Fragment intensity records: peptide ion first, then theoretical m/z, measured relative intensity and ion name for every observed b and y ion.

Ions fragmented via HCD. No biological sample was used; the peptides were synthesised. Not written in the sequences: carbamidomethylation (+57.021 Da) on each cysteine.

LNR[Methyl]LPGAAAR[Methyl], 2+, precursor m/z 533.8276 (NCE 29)
189.135 59 y(1)
228.134 11 b(2)
278.664 3 y(6) 2+
398.251 17 b(3)
404.245 9 b(8) 2+
420.264 3 y(8) 2+
511.335 10 b(4)
556.320 100 y(6)
669.404 44 y(7)
736.446 4 b(7)
807.484 15 b(8)
878.521 49 b(9)

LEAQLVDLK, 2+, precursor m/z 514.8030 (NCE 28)
147.113 5 y(1)
243.134 54 b(2)
260.197 18 y(2)
314.171 7 b(3)
375.224 14 y(3)
393.740 2 y(7) 2+
442.230 5 b(4)
474.292 12 y(4)
555.314 3 b(5)
587.376 19 y(5)
654.382 1 b(6)
715.435 13 y(6)
769.409 3 b(7)
786.472 100 y(7)
915.515 26 y(8)

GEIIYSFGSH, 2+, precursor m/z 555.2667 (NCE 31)
156.077 27 y(1)
187.071 43 b(2)
243.109 14 y(2)
300.155 66 b(3)
405.693 1 y(7) 2+
413.239 8 b(4)
447.199 23 y(4)
534.231 48 y(5)
697.294 100 y(6)
810.378 48 y(7)
923.462 11 y(8)